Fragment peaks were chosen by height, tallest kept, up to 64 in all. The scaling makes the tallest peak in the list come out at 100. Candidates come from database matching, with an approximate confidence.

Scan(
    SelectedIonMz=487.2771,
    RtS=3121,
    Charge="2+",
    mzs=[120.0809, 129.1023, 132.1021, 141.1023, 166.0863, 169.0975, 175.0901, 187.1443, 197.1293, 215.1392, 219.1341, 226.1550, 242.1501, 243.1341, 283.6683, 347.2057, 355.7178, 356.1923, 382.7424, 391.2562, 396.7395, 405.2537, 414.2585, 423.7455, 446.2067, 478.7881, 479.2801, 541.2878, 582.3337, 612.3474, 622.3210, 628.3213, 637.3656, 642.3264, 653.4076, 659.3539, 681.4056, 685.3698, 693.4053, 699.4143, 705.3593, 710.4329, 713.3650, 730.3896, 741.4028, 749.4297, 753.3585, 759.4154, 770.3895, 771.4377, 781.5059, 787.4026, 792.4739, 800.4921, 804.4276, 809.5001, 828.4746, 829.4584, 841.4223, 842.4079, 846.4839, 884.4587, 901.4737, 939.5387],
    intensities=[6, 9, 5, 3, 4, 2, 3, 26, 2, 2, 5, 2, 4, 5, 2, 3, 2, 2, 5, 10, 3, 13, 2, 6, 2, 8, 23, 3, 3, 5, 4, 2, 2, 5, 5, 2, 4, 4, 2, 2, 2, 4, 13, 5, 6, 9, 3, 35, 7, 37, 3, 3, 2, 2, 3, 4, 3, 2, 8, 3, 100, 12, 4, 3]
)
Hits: {"TIFGKAHSL": "99%"}
Modifications: none
Molecular formula: C45H72N12O12
Theoretical neutral mass: 972.5393 Da
Precursor mass error: +0.4 ppm
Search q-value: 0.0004
Protein's organism: Homo sapiens
Precursor neutral mass: 972.540 Da
Fragment annotation: 120.08 = immonium F | 132.10 = y1 | 187.14 = a2 | 197.13 = b2-H2O | 215.14 = b2 | 219.13 = y2 | 356.19 = y3 | 612.35 = y6 | 741.40 = y7-H2O | 759.42 = y7
Likely also present: APVKDMAQL, charge 2, m/z 486.76; its peaks: 169.10 = b2 | 642.33 = b6 | 705.36 = y6 | 713.37 = b7 | 804.43 = y7 | 841.42 = b8

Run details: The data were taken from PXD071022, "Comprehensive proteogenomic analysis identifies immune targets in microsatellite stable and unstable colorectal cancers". Sample from Homo sapiens. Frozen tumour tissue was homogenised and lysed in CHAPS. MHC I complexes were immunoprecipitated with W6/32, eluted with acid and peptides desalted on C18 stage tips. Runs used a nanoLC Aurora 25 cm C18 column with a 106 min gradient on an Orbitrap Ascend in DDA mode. Recorded for this sample: material: primary tumor tissue (colon); clinical group: colorectal adenocarcinoma; extract: HLA class I peptides (W6/32 immunoprecipitation). Undigested sample; no protease applied. Spectra were acquired on Orbitrap Ascend.